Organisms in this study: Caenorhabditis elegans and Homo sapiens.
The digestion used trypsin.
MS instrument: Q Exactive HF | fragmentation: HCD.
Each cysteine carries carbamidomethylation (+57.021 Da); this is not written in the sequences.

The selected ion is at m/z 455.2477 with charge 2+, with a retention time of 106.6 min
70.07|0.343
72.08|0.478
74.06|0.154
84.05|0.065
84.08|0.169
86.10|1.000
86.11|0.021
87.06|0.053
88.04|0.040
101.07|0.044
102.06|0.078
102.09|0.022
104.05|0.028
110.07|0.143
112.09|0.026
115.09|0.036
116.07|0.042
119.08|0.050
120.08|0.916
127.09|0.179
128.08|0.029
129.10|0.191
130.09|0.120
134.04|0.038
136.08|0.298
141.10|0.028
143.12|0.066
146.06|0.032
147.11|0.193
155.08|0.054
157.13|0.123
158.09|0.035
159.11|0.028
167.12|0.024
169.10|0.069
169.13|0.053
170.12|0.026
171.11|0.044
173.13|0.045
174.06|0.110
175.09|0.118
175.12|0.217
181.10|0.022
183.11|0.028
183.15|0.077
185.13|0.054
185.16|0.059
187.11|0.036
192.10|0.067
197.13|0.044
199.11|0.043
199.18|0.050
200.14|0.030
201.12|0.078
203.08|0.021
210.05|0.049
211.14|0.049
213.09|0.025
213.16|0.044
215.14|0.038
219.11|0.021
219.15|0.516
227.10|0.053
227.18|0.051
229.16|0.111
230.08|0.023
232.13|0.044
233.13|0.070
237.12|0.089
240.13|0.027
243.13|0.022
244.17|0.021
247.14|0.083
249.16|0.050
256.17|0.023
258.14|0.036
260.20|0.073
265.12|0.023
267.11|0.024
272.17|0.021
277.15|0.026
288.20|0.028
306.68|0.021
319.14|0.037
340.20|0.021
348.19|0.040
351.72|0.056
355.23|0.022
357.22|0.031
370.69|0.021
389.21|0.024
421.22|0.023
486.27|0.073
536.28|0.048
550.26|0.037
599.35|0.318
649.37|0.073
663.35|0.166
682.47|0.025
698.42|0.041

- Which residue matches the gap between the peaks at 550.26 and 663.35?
  A residue mass of 113.08, that of leucine or isoleucine (L/I), matches the observed gap of 113.09.

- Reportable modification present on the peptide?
  Yes, as follows: oxidation on M5.

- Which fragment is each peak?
    72.08 imm V
  84.05 imm E-H2O
  86.10 imm L/I
  102.06 imm E
  104.05 imm M
  112.09 imm R-NH3
  120.08 imm F
  158.09 y1-NH3
  175.12 y1
  219.15 a2
  247.14 b2
  357.22 y3-CH4SO
  421.22 y3
  486.27 y4-CH4SO
  550.26 y4
  599.35 y5-CH4SO
  663.35 y5
  698.42 y6-CH4SO

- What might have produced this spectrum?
  FVLEM(ox)VR
Assignment confidence: 95%

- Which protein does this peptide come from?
  Ribosome biogenesis protein BRX1 homolog (K12H4.3, P34524, Caenorhabditis elegans), residues 240 to 246.

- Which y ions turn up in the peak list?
  y1, y3, y4 and y5.

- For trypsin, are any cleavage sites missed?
  No.